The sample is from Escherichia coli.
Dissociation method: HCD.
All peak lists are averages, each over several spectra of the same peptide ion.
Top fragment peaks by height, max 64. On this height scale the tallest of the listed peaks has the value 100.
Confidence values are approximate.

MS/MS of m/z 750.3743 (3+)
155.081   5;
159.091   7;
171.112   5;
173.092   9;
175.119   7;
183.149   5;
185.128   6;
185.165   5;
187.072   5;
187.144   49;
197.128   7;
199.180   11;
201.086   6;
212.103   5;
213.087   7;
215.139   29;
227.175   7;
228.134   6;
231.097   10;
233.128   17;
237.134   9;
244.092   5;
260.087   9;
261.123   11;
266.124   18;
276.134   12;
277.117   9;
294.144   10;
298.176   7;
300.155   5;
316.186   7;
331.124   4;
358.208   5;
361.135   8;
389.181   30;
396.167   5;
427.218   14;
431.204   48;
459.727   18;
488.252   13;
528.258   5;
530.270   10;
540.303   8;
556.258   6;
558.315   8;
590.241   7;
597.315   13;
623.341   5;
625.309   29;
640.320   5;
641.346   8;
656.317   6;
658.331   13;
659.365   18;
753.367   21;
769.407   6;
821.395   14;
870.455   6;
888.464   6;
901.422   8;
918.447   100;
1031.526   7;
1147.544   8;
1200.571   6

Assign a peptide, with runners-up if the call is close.
1. TLTELTQTSGDALPYQVHQF 99%

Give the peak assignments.
185.128 = int. AL, 187.072 = int. DA, 187.144 = a2, 197.128 = b2-18, 213.087 = int. TE-18, 215.139 = b2, 228.134 = int. QV, 231.097 = int. TE, 233.128 = int. PY-28, 237.134 = int. VH, 244.092 = int. GDA, 260.087 = int. SGD, 261.123 = int. PY, 266.124 = int. HQ, 276.134 = y2-18, 277.117 = y2-17, 294.144 = y2, 298.176 = b3-18, 300.155 = int. DAL, 316.186 = b3, 331.124 = int. SGDA, 361.135 = int. TSGD, 389.181 = int. PYQ, 427.218 = b4-18, 431.204 = y3, 459.727 = y7^2, 488.252 = int. PYQV, 528.258 = int. YQVH, 530.270 = y4, 540.303 = b5-18, 558.315 = b5, 625.309 = int. PYQVH, 641.346 = b6-18, 658.331 = y5, 659.365 = b6, 753.367 = int. PYQVHQ, 769.407 = b7-18, 821.395 = y6, 870.455 = b8-18, 888.464 = b8, 901.422 = y7-17, 918.447 = y7, 1031.526 = y8, 1147.544 = b11, 1200.571 = b12-18

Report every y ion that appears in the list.
y2, y3, y4, y5, y6, y7 and y8.

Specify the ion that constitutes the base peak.
The peak at m/z 918.447 belongs to y7, i.e. the last 7 residues (PYQVHQF), charge 1+.

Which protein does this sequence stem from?
tRNA dimethylallyltransferase (miaA, P16384), residues 181 to 200.

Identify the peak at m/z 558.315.
m/z 558.315 is assigned as b5, that is, the first 5 residues (TLTEL), charge 1+.